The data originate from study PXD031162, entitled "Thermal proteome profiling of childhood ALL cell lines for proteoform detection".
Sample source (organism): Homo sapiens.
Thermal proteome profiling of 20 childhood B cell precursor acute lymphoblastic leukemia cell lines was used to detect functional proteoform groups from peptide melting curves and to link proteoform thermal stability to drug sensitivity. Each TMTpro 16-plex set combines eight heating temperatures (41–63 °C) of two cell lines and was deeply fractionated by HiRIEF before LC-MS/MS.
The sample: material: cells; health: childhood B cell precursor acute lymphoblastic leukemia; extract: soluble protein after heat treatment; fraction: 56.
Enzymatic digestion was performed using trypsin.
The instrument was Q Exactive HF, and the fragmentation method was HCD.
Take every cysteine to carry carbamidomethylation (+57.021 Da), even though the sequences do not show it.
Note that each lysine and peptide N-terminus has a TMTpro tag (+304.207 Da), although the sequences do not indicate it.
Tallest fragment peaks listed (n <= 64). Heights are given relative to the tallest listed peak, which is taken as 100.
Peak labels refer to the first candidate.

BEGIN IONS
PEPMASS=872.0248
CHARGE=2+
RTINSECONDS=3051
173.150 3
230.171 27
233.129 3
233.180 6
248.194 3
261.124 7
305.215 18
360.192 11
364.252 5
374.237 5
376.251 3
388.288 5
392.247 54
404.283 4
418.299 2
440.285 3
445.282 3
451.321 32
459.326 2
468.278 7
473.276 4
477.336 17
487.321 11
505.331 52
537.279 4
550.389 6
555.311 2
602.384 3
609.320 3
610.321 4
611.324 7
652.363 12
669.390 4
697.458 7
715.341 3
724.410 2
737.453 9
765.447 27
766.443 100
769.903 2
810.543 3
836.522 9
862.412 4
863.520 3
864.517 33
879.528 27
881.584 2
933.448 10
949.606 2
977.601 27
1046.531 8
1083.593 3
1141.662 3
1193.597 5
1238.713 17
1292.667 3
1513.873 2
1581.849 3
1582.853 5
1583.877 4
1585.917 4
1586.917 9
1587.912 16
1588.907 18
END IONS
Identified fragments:
* 766.443 = y3+
* 392.247 = b1+
* 505.331 = b2+
* 864.517 = b5+
* 451.321 = y1+
* 765.447 = b4+
* 879.528 = y4+
* 977.601 = b6+
* 305.215 = tag ion
* 477.336 = a2+
* 1238.713 = y7+
* 652.363 = y2-NH3+
* 487.321 = b2-H2O+
* 360.192 = int PYV
* 737.453 = a4+
* 836.522 = a5+
* 261.124 = int PY
* 364.252 = a1+
* 473.276 = int LPYV
* 669.390 = y2+
* 233.129 = int PY-CO
* 602.384 = b3+
* 1141.662 = y6+
* 949.606 = a6+
Call: SLPYVLPW[Dioxidation]K
Probability correct: 90%
Mods: dioxidation on W8; Theoretical neutral mass: 1742.0264 Da; Error: +5.0 ppm; Cleavages seen: 8 of 8; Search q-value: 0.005; Protein: Gametocyte-specific factor 1 (GTSF1, Q8WW33); Location: 153-161; Taxon: Homo sapiens; Stretches of unproven order: none